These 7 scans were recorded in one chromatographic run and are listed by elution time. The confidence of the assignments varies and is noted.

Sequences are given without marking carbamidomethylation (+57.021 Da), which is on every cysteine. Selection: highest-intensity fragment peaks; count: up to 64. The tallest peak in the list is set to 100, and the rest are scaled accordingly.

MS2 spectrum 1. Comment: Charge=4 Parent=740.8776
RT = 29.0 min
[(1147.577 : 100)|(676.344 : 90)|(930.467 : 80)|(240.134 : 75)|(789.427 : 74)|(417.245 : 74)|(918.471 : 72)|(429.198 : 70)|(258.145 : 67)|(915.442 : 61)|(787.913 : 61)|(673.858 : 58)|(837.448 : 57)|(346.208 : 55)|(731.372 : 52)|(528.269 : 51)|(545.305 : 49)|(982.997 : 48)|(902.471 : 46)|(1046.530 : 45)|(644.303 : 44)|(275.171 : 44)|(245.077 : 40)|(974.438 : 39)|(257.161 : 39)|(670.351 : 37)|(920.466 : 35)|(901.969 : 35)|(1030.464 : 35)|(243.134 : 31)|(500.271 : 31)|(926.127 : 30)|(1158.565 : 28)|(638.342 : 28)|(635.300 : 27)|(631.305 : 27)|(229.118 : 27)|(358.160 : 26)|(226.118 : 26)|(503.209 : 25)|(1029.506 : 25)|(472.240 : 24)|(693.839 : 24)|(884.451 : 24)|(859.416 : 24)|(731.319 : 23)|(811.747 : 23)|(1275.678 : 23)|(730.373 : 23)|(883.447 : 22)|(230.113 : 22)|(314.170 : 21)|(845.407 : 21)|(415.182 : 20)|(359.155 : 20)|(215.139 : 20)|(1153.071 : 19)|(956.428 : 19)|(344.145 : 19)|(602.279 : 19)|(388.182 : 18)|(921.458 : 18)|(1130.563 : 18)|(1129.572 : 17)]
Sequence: unknown

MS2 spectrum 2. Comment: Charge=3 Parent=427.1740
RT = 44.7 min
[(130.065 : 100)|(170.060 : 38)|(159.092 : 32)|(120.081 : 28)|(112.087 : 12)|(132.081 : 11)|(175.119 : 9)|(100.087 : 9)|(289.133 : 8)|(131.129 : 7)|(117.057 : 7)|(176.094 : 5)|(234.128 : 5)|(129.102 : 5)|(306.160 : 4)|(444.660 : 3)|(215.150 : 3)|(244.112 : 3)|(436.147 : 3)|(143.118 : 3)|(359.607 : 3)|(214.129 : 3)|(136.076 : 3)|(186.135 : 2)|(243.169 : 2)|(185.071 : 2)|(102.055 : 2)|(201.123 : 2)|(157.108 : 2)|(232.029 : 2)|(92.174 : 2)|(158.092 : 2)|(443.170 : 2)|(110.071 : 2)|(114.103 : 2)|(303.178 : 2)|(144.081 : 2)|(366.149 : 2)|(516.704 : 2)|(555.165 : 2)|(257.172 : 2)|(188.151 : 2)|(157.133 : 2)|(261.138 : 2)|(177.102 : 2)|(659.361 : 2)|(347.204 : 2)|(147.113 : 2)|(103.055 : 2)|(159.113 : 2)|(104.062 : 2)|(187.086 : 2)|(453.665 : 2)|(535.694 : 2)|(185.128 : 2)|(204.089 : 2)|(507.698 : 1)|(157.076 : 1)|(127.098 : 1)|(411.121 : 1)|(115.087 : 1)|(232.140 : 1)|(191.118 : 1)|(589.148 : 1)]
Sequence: no peptide assigned

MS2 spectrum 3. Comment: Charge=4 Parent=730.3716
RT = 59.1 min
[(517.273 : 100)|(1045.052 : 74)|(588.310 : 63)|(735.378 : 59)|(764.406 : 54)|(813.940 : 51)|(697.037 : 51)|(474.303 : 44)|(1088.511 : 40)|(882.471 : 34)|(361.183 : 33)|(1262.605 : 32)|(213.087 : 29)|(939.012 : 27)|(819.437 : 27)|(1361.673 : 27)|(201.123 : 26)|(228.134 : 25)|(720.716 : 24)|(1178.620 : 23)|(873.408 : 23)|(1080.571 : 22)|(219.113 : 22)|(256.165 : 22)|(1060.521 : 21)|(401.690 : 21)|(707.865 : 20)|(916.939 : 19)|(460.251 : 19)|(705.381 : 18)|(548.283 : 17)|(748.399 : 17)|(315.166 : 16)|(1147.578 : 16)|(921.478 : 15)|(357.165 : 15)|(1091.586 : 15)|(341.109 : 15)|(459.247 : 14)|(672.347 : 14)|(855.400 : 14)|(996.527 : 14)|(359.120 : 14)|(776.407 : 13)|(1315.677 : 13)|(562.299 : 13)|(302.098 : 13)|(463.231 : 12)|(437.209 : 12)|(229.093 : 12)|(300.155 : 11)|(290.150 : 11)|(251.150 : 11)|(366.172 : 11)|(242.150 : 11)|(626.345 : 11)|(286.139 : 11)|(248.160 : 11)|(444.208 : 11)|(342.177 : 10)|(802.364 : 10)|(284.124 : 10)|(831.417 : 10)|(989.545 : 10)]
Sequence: unassigned

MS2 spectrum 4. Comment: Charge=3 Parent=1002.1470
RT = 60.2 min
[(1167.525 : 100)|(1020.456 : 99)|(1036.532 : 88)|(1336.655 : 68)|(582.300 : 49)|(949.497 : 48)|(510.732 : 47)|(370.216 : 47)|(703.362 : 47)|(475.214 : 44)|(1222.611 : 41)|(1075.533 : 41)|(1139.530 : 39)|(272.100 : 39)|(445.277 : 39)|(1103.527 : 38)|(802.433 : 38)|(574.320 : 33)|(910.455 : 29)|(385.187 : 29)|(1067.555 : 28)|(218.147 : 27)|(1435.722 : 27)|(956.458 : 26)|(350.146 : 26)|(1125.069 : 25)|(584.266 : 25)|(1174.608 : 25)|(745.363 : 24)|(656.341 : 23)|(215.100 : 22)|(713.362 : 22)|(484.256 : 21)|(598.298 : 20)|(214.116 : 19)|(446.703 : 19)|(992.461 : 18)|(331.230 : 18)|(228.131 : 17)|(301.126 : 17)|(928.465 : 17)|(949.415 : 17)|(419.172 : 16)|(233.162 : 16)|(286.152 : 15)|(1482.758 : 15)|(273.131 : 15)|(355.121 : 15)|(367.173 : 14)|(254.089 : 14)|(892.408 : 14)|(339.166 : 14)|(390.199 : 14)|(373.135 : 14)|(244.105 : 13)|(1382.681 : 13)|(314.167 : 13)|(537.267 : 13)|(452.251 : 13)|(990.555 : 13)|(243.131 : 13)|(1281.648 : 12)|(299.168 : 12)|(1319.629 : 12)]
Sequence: no peptide assigned

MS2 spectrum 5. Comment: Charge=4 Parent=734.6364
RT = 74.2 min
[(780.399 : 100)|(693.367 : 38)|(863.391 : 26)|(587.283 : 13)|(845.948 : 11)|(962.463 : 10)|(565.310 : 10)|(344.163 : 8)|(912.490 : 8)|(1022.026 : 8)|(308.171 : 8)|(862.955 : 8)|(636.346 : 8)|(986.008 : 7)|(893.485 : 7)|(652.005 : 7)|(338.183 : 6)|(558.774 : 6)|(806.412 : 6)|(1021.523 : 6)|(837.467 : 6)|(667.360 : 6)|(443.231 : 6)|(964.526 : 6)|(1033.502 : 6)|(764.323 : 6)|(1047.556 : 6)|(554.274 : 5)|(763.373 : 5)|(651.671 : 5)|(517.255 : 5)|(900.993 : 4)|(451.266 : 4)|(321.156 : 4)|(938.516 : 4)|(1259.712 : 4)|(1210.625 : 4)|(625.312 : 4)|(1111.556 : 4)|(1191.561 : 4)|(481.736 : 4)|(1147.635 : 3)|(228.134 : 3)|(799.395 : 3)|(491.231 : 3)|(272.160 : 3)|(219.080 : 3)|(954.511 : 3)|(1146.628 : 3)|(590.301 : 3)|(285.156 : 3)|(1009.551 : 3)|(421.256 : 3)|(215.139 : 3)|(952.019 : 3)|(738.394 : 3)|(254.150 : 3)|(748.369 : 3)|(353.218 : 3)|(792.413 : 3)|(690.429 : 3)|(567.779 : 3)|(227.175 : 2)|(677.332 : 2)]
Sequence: no peptide assigned

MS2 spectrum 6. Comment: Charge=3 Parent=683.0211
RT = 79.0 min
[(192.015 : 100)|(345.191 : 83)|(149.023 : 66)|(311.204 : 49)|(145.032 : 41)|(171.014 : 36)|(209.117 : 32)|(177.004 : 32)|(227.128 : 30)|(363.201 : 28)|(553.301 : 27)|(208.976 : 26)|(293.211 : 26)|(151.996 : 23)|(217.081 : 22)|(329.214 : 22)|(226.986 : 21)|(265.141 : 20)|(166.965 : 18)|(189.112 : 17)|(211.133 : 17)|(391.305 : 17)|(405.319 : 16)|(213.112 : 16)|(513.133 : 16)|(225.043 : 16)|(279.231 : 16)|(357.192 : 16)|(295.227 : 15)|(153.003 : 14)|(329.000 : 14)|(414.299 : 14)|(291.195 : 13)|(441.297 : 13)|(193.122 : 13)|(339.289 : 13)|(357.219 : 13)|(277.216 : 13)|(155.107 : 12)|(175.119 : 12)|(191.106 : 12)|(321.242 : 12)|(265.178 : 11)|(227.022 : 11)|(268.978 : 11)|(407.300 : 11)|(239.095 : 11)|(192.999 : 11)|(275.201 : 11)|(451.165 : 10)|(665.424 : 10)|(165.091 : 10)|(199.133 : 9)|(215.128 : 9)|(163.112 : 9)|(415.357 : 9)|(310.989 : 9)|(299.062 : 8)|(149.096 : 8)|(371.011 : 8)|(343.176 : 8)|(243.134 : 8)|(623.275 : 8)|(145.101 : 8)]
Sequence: none found

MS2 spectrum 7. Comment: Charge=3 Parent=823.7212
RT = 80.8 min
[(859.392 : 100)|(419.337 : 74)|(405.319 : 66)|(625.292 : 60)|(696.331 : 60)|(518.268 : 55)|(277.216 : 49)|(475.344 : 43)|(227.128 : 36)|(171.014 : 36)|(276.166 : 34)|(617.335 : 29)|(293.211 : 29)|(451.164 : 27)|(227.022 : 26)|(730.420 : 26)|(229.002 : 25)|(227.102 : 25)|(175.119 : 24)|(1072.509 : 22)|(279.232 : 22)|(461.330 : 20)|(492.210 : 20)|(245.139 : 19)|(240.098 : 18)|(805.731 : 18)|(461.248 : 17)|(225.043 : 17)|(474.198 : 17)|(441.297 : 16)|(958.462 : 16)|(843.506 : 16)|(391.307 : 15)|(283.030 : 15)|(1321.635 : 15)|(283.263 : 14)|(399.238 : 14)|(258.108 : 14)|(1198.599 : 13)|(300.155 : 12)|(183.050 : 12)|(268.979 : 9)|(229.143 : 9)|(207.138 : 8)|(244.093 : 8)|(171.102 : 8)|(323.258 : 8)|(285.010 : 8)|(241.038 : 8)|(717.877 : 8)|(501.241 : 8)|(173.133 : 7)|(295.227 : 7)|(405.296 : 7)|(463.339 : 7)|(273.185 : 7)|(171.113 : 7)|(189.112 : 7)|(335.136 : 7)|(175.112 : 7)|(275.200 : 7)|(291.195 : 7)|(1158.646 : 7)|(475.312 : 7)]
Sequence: no peptide assigned

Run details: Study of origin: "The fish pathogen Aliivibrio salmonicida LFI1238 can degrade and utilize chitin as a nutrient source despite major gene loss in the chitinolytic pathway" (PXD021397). Sample organism: Aliivibrio salmonicida LFI1238. Recorded for this sample: strain: LFI1238; medium: minimal medium with 1% beta-chitin as sole carbon source; time: mid-exponential phase. Digestion was done with trypsin. How were the spectra acquired? On Q Exactive, using HCD.